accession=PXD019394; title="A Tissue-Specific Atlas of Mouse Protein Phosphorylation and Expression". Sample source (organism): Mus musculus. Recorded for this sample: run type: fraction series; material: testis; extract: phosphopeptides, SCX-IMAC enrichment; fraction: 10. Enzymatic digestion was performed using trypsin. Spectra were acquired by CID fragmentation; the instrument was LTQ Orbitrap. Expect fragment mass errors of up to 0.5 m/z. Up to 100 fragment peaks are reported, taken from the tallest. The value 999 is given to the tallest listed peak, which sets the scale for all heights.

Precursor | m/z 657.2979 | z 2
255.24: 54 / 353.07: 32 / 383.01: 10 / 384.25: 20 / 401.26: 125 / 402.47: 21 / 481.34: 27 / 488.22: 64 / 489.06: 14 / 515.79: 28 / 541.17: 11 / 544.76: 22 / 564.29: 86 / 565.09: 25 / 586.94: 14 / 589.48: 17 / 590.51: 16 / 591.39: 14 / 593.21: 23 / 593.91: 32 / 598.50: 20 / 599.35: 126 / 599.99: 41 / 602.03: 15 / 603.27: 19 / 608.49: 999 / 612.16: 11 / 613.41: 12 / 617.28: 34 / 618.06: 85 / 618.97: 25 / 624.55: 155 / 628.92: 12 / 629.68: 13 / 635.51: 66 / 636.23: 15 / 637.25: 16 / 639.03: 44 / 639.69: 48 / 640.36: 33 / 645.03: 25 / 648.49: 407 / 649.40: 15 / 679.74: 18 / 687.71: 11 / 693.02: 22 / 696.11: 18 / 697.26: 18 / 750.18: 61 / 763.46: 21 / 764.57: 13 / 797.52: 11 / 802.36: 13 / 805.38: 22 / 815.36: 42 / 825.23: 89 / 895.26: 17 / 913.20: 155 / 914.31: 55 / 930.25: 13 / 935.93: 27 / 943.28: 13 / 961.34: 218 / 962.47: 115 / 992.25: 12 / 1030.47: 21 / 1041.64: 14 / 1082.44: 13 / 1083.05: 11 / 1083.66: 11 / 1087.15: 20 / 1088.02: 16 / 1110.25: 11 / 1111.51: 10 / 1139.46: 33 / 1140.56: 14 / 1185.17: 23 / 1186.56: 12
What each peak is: y3 = 401.26, y4 = 564.29, y6 = 763.46, y8 = 961.34, y8++ = 481.34, y10++ = 593.21, b3 = 353.07, b7 = 750.18, b8 = 913.20, b10 = 1139.46, y3-NH3 = 384.25, y5-H2O = 617.28, y9-H3PO4 = 1030.47, y9-H3PO4++ = 515.79, b3-H3PO4 = 255.24, b8-H3PO4 = 815.36, precursor-H3PO4++ = 608.49, precursor-H2O++ = 648.49, y4 iso1 = 565.09, y6 iso1 = 764.57, b8 iso1 = 914.31, y8 iso1 = 962.47, b10 iso1 = 1140.56
Shortlist: {"KGS[Phospho]PTQAYPER": "99%"}
Modified residues: phosphorylation on S3
Elemental formula: C53H85N16O21P
Bond coverage: 6 of 10
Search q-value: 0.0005
Protein's organism: Mus musculus
Observed mass: 1312.581 Da
Order not fixed by the main ion series: G2-S3, P4-T5, Q6-A7, P9-E10